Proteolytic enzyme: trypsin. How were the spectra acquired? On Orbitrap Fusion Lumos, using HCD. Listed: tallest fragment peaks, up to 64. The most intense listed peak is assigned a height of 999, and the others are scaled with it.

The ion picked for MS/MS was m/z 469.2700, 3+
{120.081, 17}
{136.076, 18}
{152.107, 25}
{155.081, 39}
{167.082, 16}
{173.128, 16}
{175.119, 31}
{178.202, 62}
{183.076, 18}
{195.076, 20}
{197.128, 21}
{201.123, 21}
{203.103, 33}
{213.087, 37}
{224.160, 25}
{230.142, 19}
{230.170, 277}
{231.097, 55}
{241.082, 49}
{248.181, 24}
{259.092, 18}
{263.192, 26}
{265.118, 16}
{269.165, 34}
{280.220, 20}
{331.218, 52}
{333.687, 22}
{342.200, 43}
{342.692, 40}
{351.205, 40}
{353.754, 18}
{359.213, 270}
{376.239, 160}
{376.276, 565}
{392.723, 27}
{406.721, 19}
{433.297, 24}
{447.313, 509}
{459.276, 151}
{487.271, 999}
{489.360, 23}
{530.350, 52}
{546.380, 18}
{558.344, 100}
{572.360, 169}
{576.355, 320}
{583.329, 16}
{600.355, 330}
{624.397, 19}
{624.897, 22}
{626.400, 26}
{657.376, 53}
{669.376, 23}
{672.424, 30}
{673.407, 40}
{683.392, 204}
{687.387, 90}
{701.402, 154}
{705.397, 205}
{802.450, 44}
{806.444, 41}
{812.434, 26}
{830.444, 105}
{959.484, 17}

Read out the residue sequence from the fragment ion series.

Since the precursor at m/z 469.2700 has charge 3+, its neutral mass is 1404.788 Da.

Start at 19.018 (water plus a proton) and follow the y series from the C-terminus:
y1 376.276: +357.258 = K(+229.16)
y2 447.313: +71.037 = A
y3 576.355: +129.042 = E
y4 705.397: +129.042 = E
y5 806.444: +101.047 = T
Beyond the last y ion, up to the whole peptide (MH+): 599.35 = residues left unassigned

b series, N-terminal residue first, counted from a proton (1.007):
b1 359.213: +358.206 = E with the terminal +229.16
b2 487.271: +128.058 = Q
b3 600.355: +113.084 = L/I
b4 701.402: +101.047 = T
b5 830.444: +129.042 = E
b6 959.484: +129.040 = E
From the last b ion up to MH+ less water: 428.30 = a gap, perhaps A + K(+229.16)

Result: (tmt)-EQLTEEAK(tmt), 1404.787 Da (calculated). Note that the steps do not separate L from I.

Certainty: 99%
Assignments: 376.28 = y1, 447.31 = y2, 224.16 = y2++, 576.36 = y3, 705.40 = y4, 806.44 = y5, 359.21 = b1, 487.27 = b2, 600.36 = b3, 701.40 = b4, 830.44 = b5, 959.48 = b6, 558.34 = y3-H2O, 687.39 = y4-H2O, 583.33 = b3-NH3, 683.39 = b4-H2O, 812.43 = b5-H2O, 331.22 = a1, 459.28 = a2, 572.36 = a3, 673.41 = a4, 802.45 = a5, 203.10 = internal TE-CO, 213.09 = internal TE-H2O, 231.10 = internal TE, 241.08 = internal EE-H2O, 259.09 = internal EE, 230.17 = intact tag